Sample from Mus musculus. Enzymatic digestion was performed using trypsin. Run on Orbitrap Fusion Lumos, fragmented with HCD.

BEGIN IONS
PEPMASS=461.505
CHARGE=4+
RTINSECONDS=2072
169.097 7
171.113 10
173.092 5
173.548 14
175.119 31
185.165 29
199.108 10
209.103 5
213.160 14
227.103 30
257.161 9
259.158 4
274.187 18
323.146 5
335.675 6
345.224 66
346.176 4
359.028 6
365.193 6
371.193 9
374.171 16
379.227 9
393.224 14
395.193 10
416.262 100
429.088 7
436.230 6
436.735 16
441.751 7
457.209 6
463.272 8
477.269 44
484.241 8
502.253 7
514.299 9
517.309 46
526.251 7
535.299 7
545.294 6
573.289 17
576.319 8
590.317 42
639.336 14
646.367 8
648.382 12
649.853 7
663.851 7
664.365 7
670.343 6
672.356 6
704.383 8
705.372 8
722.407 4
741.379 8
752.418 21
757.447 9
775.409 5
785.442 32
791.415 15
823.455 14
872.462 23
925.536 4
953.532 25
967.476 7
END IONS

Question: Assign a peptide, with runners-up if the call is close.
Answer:
1. LVAHNLHPAPEFTAAVR (99%)

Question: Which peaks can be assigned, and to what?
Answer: 169.097 PA internal | 173.092 TA internal | 175.119 y1 | 185.165 a2 | 199.108 PE-CO internal | 209.103 AH internal | 213.160 b2 | 227.103 PE internal | 257.161 y2-NH3 | 259.158 y5(2+) | 274.187 y2 | 323.146 AHN internal | 345.224 y3 | 365.193 HNL internal | 374.171 PEF internal | 393.224 b7(2+) | 395.193 PAPE internal | 416.262 y4 | 436.230 AHNL internal | 436.735 y8-H2O(2+) | 441.751 b8(2+) | 477.269 b9(2+) | 502.253 HNLH internal | 517.309 y5 | 535.299 b5 | 590.317 b11(2+) | 646.367 y6-H2O | 648.382 b6 | 663.851 b12(2+) | 705.372 b13-H2O(2+) | 741.379 b14-NH3(2+) | 757.447 a7 | 775.409 y7-H2O | 785.442 b7 | 872.462 y8-H2O | 925.536 a9 | 953.532 b9
Probable second peptide in the scan: VAIIESYK, 2+, precursor 461.77. Ions: 171.113 b2 | 526.251 y4 | 639.336 y5 | 752.418 y6 | 823.455 y7